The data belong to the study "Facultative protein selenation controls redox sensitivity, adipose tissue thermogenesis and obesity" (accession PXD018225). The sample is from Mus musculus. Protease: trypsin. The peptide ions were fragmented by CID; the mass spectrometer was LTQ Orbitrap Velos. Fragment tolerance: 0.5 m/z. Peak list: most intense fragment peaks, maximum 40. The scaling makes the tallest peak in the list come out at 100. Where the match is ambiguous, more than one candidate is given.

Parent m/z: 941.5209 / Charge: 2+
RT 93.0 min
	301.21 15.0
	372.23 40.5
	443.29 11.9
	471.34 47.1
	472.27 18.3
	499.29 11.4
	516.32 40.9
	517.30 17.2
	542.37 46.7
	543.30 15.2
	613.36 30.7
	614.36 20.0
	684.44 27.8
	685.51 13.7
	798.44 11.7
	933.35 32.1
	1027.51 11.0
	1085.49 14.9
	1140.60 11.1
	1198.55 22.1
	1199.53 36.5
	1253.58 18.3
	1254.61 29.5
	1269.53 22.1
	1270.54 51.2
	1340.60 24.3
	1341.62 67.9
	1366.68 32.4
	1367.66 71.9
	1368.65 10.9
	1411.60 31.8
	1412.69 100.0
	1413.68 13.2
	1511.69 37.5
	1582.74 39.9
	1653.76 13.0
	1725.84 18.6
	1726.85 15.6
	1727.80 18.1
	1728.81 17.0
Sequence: (tmt)-AAVAAANC(nem)INIPLMR
Certainty: 99%
Other contenders: none in contention
Chemical formula: C79[13C]4H141N22[15N]O22S2; Calculated monoisotopic mass: 1881.0167 Da; Precursor mass error: +5.6 ppm; Share of listed intensity explained: 47%; Backbone bonds with an ion: 9 of 14; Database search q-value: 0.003; Observed mass: 1881.027 Da; Termini: one end was not made by the enzyme; Order not shown by the fragments: C8-N10, P12-R15
Peak identities:
	301.21 15.0 b1
	372.23 40.5 b2
	443.29 11.9 a3
	471.34 47.1 b3
	472.27 18.3 b3 13C
	499.29 11.4 y4-NH3
	516.32 40.9 y4
	517.30 17.2 y4 13C
	542.37 46.7 b4
	543.30 15.2 b4 13C
	613.36 30.7 b5
	614.36 20.0 ?
	684.44 27.8 b6
	685.51 13.7 b6 13C
	798.44 11.7 b7
	933.35 32.1 p-NH3++
	1027.51 11.0 ?
	1085.49 14.9 ?
	1140.60 11.1 ?
	1198.55 22.1 y9
	1199.53 36.5 ?
	1253.58 18.3 b10
	1254.61 29.5 ?
	1269.53 22.1 y10
	1270.54 51.2 ?
	1340.60 24.3 y11
	1341.62 67.9 ?
	1366.68 32.4 b11
	1367.66 71.9 ?
	1368.65 10.9 ?
	1411.60 31.8 y12
	1412.69 100.0 ?
	1413.68 13.2 ?
	1511.69 37.5 ?
	1582.74 39.9 ?
	1653.76 13.0 ?
	1725.84 18.6 ?
	1726.85 15.6 ?
	1727.80 18.1 ?
	1728.81 17.0 ?